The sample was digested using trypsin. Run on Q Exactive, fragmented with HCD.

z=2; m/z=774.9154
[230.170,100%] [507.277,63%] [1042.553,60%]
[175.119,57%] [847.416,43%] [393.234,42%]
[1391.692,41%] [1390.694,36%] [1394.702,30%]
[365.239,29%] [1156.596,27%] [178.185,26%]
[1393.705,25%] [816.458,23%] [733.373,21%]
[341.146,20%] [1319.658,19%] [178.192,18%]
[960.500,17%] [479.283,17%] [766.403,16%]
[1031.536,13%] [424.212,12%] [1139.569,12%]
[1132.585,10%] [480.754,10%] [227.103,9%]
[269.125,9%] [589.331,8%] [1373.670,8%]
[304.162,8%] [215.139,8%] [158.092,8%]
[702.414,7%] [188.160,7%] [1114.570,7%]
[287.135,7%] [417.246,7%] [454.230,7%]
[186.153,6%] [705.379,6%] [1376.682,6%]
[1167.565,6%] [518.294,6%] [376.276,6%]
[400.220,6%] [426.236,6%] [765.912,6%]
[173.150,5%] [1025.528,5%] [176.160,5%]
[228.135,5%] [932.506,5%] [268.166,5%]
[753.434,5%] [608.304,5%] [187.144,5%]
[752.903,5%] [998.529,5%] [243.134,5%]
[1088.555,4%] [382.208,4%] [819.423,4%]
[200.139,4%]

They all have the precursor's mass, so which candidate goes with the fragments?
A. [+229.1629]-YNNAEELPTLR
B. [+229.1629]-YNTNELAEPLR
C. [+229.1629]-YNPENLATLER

Option C. For the b and y ions, the match counts are 5 for A, 5 for B and 16 for C.

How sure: 99%
Peak assignments: 158.092 y1-NH3, 175.119 y1, 187.144 int(TL-CO), 200.139 int(NL-CO), 215.139 int(TL), 227.103 int(PE), 228.135 int(NL), 230.170 whole tag, 243.134 int(LE), 287.135 y2-NH3, 304.162 y2, 341.146 int(NPE), 365.239 a1, 393.234 b1, 400.220 y3-NH3, 417.246 y3, 454.230 int(PENL), 479.283 a2, 507.277 b2, 518.294 y4, 589.331 y5, 702.414 y6, 705.379 a4, 733.373 b4, 765.912 precursor-H2O(2+), 766.403 precursor-NH3(2+), 816.458 y7, 819.423 a5, 847.416 b5, 932.506 a6, 960.500 b6, 1025.528 y9-NH3, 1031.536 b7, 1042.553 y9, 1114.570 b8-H2O, 1132.585 b8, 1139.569 y10-NH3, 1156.596 y10